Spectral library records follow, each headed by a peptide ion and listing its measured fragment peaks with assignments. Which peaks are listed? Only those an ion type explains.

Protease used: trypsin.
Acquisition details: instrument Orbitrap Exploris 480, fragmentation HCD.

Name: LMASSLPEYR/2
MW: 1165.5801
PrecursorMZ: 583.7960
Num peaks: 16
102.055 7 immonium E
104.053 13 immonium M
136.076 9 immonium Y
175.119 8 y_1
217.137 65 a_2
245.132 31 b_2
316.170 6 b_3
338.182 10 y_2
547.249 6 y_4-NH3
564.277 35 y_4
677.363 9 y_5
764.393 20 y_6
851.425 41 y_7
904.450 5 y_8-H2O
922.462 100 y_8
1053.505 13 y_9
Conf.: 99%

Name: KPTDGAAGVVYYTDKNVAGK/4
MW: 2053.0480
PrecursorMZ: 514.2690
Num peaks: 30
129.102 98 y_1-H2O
130.086 18 y_1-NH3
136.076 100 immonium Y
143.118 49 int(VA-CO)
147.113 32 y_1
157.097 15 int(GV)
171.113 15 int(VA)
204.134 25 y_2
228.134 9 int(AGV)
235.144 33 int(VY-CO)
256.166 11 int(GVV)
263.138 19 int(VY)
275.170 16 y_3
416.731 10 y_8²⁺
488.280 9 y_5
489.254 9 y_9-H2O²⁺
498.260 57 y_9²⁺
499.252 34 b_5
570.289 91 b_6
579.793 74 y_10²⁺
616.376 13 y_6
629.327 84 y_11²⁺
641.327 18 b_7
698.347 69 b_8
707.374 36 y_13²⁺
731.407 15 y_7
797.412 32 b_9
832.452 51 y_8
995.515 46 y_9
1158.577 20 y_10
Conf.: 99%

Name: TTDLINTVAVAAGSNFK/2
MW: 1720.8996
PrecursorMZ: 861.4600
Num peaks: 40
120.081 6 immonium F
129.102 11 y_1-H2O
130.086 9 y_1-NH3
147.113 7 y_1
175.106 9 a_2
185.093 10 b_2-H2O
201.122 10 int(TV)
203.102 13 b_2
216.097 6 int(NT)
229.118 8 int(DL)
294.182 5 y_2
300.119 28 b_3-H2O
318.129 96 b_3
330.167 9 int(TDL)
342.204 6 int(DLI)
386.200 6 int(NTVA)
403.218 36 a_4
408.225 10 y_3
413.203 13 b_4-H2O
431.214 76 b_4
495.257 8 y_4
516.307 11 a_5
526.286 9 b_5-H2O
544.298 18 b_5
552.277 28 y_5
623.315 34 y_6
694.352 56 y_7
741.379 8 b_7-H2O
793.421 34 y_8
840.453 5 b_8-H2O
852.944 17 prec-NH3²⁺
864.457 88 y_9
911.488 5 b_9-H2O
963.525 41 y_10
1064.571 37 y_11
1160.603 14 y_12-H2O
1161.591 24 y_12-NH3
1178.618 100 y_12
1274.671 8 y_13-NH3
1291.700 32 y_13
Conf.: 99%